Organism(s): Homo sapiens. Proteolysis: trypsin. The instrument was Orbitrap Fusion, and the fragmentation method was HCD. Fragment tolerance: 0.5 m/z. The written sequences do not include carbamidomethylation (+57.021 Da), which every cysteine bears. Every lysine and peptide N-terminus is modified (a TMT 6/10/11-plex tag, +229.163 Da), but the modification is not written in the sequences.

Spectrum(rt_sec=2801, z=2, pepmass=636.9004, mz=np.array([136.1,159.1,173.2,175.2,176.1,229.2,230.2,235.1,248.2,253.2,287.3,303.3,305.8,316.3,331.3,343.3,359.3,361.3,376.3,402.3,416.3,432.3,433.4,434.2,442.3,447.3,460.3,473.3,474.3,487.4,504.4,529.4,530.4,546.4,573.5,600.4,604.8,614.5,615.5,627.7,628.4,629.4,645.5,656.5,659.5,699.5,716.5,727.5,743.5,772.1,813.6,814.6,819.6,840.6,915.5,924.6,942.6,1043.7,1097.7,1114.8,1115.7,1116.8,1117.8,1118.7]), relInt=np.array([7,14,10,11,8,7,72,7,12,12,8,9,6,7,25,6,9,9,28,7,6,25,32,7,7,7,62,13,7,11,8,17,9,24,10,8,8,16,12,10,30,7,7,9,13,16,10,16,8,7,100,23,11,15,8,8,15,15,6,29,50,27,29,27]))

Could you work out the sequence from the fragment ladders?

The precursor is at m/z 636.9004, its charge is 2+, and its neutral mass is 1271.786 Da.

With water plus a proton (19.018) as the starting point, the y ladder from the C-terminus reads:
y1 376.3: +357.3 = K(+229.16)
y2 433.4: +57.1 = G
y3 546.4: +113.0 = L/I
y4 659.5: +113.1 = L/I
y5 716.5: +57.0 = G
y6 813.6: +97.1 = P
y7 942.6: +129.0 = E
MH+ - last y ion: 330.2 = T with the terminal +229.16

b ions in order from the N-terminus, measured from a proton (1.007):
b1 331.3: +330.3 = T with the terminal +229.16
b2 460.3: +129.0 = E
b4 614.5: +154.2 = tentatively G + P, order unknown
b5 727.5: +113.0 = L/I
b6 840.6: +113.1 = L/I
MH+ - H2O - last b ion: 414.2 = tentatively G + K(+229.16), order unknown

The peptide TEPGLLGK is the match, with a theoretical mass of 1271.785 Da. Note that the steps do not separate L from I.

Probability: 0.99
Ion assignments:
- a1, 303.3
- b1, 331.3
- y1, 376.3
- y2-NH3, 416.3
- a2, 432.3
- y2, 433.4
- y2 13C, 434.2
- b2-H2O, 442.3
- b2, 460.3
- a3 or y3-NH3, 529.4
- y3, 546.4
- b4, 614.5
- y4, 659.5
- y5-NH3 or a5, 699.5
- y5, 716.5
- b5, 727.5
- y6, 813.6
- y6 13C, 814.6
- b6, 840.6
- y7-H2O, 924.6
- y7, 942.6